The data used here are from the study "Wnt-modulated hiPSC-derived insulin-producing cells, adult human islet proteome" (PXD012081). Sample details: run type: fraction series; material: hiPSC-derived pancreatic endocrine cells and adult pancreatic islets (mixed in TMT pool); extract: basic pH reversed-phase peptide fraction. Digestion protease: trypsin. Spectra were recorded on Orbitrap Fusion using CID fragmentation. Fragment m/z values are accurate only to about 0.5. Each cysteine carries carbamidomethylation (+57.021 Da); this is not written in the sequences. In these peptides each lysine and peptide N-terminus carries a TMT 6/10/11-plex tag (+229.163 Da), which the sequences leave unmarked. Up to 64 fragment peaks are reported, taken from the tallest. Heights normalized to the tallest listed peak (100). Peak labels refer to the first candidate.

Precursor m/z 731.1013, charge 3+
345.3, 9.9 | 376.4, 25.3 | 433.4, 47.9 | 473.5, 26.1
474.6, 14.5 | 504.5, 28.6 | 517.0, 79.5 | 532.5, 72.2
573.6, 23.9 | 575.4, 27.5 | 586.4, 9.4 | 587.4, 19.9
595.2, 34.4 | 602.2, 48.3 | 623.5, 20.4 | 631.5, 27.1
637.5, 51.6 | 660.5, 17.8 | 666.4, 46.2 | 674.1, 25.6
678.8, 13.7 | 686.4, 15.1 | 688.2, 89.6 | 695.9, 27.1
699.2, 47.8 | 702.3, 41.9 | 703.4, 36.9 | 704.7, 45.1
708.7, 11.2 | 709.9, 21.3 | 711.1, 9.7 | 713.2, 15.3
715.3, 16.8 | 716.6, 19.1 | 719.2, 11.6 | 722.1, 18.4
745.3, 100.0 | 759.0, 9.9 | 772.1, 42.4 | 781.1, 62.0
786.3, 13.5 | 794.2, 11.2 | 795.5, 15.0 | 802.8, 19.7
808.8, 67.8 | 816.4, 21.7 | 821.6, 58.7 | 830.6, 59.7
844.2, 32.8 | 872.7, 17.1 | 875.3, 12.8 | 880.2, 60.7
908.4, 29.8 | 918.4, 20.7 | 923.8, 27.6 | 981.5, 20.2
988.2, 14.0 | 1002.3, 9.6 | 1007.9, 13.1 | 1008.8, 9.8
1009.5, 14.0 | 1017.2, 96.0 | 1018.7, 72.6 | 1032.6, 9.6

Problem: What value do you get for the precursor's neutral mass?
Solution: 2190.282 Da, obtained as 3 × (m/z − 1.00728).

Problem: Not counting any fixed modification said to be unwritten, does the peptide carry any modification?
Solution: Nope.

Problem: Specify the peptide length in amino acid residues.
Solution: Number of residues: 16.

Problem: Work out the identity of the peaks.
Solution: y1 +K at 376.4 | y2 +G at 433.4 | y3 +V at 532.5 | y4 +V at 631.5 | y7 +GET at 918.4 | y12^2+ at 688.2 | y15^2+ +AAS at 802.8 | b1 +K at 587.4 | b4 +AAS at 816.4 | b6 +TD at 1032.6 | b6^2+ at 517.0 | b7^2+ +L at 573.6 | b8^2+ +G at 602.2 | b9^2+ +A at 637.5 | b12^2+ +GET at 781.1 | b13^2+ +V at 830.6 | b14^2+ +V at 880.2 | b15^2+ +G at 908.4

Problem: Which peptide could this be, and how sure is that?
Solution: KAASTDLGAGETVVGK, very strong, 99%